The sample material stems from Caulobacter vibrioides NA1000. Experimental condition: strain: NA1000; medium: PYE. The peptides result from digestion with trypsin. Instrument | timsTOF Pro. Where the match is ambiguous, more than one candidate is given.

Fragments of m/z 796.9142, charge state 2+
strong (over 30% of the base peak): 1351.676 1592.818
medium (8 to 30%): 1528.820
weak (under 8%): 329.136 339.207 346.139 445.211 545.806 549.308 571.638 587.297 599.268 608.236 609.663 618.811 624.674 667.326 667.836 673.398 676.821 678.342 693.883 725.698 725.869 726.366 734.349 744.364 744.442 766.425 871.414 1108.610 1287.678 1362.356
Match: AAVPM(ox)TFDAAGKNKR
Conf.: firm
PTMs: oxidation on M5 | Formula: C68H113N21O21S | Precursor error: -0.1 ppm | Share of listed intensity explained: 81% | Backbone bonds with an ion: 7 of 14 | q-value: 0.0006 | Protein match: Vitamin B12 receptor (CCNA_01826, A0A0H3C7I0) | Position in protein: 312-326 | Organism: Caulobacter vibrioides | Order taken from the database: M5-T6, A10-R15
Labelled peaks:
| m/z | ion |
|---|---|
| 673.40 | y6 |
| 744.44 | y7 |
| 1351.68 | y12 |
| 725.87 | y13++ |
| 339.21 | b4 |
| 587.30 | b6 |
| 734.35 | b7 |
| 618.81 | y11-H2O++ |
| 1287.68 | y12-CH4SO |
| 667.33 | y12-H2O++ |
| 667.84 | y12-NH3++ |
| 1592.82 | prec |
| 346.14 | int. PM(ox)T |
| 445.21 | int. VPM(ox)T |
| 608.24 | int. PM(ox)TFD |